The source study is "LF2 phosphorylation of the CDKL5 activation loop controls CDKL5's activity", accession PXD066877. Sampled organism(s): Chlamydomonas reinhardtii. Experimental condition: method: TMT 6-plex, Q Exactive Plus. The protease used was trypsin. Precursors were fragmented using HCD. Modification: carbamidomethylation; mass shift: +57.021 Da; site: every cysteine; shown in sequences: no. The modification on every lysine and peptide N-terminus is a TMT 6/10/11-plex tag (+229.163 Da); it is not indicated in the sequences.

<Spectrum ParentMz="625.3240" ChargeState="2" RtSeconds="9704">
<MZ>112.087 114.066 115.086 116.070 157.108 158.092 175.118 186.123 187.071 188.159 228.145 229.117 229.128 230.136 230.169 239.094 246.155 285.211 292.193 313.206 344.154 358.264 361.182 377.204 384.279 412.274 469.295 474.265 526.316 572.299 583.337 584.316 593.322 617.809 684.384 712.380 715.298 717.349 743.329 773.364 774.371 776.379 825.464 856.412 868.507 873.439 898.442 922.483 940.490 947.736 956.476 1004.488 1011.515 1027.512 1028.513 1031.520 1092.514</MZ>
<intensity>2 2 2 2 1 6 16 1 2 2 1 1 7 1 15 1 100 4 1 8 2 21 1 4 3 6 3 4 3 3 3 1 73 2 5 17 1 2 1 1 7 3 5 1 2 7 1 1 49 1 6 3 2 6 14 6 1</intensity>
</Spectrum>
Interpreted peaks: 175.118 y1 +R, 246.155 y2 +A, 361.182 y3 +D, 474.265 y4 +L, 717.349 y7 +GGE, 774.371 y8 +G, 873.439 y9 +V, 377.204 b1 +M(ox), 776.379 b6, 1004.488 b8 +LD, 157.108 y1-H2O, 158.092 y1-NH3, 228.145 y2-H2O, 229.128 y2-NH3, 344.154 y3-NH3, 856.412 y9-NH3, 412.274 b2-CH4SO, 469.295 b3-CH4SO, 526.316 b4-CH4SO, 572.299 b4-H2O, 583.337 b5-CH4SO, 712.380 b6-CH4SO, 825.464 b7-CH4SO, 940.490 b8-CH4SO, 593.322 precursor-CH4SO^2, 112.087 R-NH3 immonium, 230.169 whole tag
Ranking:
1. M(ox)VGGGELDAR - 0.99
Monoisotopic mass: 1248.6335 Da
Precursor error: -0.1 ppm
Bond coverage: 7 of 9
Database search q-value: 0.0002
Protein match: Uncharacterized protein (CHLRE_11g482001v5, A0A2K3D8S7)
Location: 707-716
Residues the ladder does not order: G4-E6